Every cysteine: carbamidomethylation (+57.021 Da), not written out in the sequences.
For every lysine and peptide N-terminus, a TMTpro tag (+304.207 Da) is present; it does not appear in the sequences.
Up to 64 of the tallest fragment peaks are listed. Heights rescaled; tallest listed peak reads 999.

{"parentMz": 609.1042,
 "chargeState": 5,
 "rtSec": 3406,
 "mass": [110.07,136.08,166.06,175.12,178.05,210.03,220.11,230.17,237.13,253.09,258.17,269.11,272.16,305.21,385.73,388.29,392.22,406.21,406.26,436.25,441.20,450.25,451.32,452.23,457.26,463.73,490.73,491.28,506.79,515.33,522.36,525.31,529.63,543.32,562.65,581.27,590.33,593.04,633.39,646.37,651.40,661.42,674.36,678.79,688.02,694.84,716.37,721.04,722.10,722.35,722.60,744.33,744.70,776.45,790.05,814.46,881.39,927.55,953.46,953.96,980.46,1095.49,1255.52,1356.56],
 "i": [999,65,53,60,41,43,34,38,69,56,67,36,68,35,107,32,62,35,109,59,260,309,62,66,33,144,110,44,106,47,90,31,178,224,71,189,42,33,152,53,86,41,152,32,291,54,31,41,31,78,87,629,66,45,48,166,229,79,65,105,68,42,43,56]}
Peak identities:
y1 +R: 175.12
y3 +NY: 452.23
y4 +E: 581.27
y5 +Y: 744.33
y6 +H: 881.39
y6++: 441.20
y7 +V: 980.46
y7++: 490.73
y8 +D: 1095.49
y9 +C: 1255.52
y10 +T: 1356.56
y10++: 678.79
y16+++: 790.05
b1 +T: 406.26
b2 +H: 543.32
b2++: 272.16
b3 +M: 674.36
b4++ +H: 406.21
b5++ +D: 463.73
b7+++ +LK: 491.28
b8+++ +D: 529.63
b9+++ +V: 562.65
b12+++ +TCD: 688.02
b13+++ +V: 721.04
b2-H2O: 525.31
a2: 515.33
a3: 646.37
int(VH): 237.13
int(HD): 253.09
int(HM): 269.11
int(DLK): 661.42
int(DLKD): 776.45
H immonium: 110.07
Y immonium: 136.08
tag ion: 305.21
Assignment: THMHDLKDVTCDVHYENYR
Certainty: 99%
Alternatives: nothing close
Bond coverage: 16 of 18
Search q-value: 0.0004
Looks chimeric with: TLNHEIYEAK [z=3] - y1 451.32, y2 522.36, b3 633.39, y3 651.40, y4 814.46, y5 927.55

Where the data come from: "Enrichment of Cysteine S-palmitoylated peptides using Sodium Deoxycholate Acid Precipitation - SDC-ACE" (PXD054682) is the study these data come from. Species in the dataset: Acyrthosiphon pisum and Mus musculus. Sample details: material: tissue membrane protein fraction (pooled TMT mix of six tissues); tmt channels: kidney, heart, brain, liver, brown adipose tissue, white adipose tissue (2 replicates each), tissue mixture; extract: SDC-ACE enriched de-palmitoylated peptides; method: TMTpro labelling, high pH RP fractionation, Orbitrap Exploris 480, HCD; fraction: high pH fraction 04. Proteins were digested with trypsin. These are HCD spectra.